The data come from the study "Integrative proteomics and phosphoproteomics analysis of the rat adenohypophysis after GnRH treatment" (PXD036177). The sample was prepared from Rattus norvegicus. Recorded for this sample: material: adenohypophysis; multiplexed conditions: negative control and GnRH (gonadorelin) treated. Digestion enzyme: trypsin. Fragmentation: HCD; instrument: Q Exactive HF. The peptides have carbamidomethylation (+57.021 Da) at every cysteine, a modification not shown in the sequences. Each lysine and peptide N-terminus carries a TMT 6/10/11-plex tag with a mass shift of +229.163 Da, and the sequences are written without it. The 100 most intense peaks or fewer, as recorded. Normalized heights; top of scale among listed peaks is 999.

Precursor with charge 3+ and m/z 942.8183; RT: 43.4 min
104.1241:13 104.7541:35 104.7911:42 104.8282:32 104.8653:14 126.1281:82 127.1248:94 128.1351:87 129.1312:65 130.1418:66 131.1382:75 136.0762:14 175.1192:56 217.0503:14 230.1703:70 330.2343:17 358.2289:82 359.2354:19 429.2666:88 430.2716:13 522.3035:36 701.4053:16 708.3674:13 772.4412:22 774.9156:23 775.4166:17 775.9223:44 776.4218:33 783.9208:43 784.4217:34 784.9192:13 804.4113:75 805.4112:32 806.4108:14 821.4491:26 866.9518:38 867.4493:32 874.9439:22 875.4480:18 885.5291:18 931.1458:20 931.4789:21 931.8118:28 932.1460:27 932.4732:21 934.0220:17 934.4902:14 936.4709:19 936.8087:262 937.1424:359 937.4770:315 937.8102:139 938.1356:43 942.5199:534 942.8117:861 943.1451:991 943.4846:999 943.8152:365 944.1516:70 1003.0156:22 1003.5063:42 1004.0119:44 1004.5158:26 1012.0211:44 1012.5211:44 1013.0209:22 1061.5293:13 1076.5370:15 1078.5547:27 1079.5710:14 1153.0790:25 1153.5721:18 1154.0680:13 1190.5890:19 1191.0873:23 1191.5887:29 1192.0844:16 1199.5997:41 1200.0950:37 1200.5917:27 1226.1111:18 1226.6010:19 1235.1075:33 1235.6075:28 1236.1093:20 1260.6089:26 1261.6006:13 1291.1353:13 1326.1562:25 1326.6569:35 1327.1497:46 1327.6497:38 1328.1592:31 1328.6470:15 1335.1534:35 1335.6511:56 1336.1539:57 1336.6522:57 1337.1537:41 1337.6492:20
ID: unidentified
Neutral mass: 2825.433 Da